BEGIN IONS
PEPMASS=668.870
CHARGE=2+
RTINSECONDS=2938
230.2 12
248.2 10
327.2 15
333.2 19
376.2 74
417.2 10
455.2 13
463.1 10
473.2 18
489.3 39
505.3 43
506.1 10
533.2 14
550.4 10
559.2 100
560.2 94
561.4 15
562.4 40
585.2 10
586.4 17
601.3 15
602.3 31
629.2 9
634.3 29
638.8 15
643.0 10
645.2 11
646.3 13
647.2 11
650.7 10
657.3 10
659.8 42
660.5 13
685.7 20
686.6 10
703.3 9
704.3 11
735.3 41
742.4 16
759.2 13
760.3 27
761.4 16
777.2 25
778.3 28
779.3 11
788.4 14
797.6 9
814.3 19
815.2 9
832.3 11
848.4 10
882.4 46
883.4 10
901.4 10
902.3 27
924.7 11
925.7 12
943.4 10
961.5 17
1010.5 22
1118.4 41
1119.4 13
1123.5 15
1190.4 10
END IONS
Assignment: NVLQFTEEK(tmt) (very strong, 99%)
Formula: C57[13C]4H98N13[15N]O19
Calculated mass: 1335.7237 Da
Intensity explained: 39%
Backbone bonds with an ion: 7 of 8
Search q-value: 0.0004
Organism: Homo sapiens
Measured neutral mass: 1335.725 Da
What each peak is: y1 at 376.2; y2 at 505.3; y3 at 634.3; y4 at 735.3; y5 at 882.4; y6 at 1010.5; y7 at 1123.5; y7^2 at 562.4; b3 at 327.2; b4 at 455.2; b5 at 602.3; b6 at 703.3; b7 at 832.3; b8 at 961.5; b5-NH3 at 585.2; b7-H2O at 814.3; b8-H2O at 943.4; prec-H2O^2 at 659.8; y2 isotope at 506.1; b7-H2O isotope at 815.2; y5 isotope at 883.4

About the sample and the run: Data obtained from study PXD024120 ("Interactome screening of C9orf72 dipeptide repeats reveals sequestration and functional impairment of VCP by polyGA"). The biological material was derived from Homo sapiens. Recorded for this sample: strain: HEK293T; material: cells; extract: streptavidin pull-down of biotinylated proteins; mixed conditions: BioID2 alone, BioID2-polyGP, -polyGA, -polyPA, -polyGR, -polyPR, pools. The proteins were cleaved with trypsin. Instrument: Orbitrap Fusion Lumos, CID. Fragment masses are of low resolution, good to about 0.5 m/z.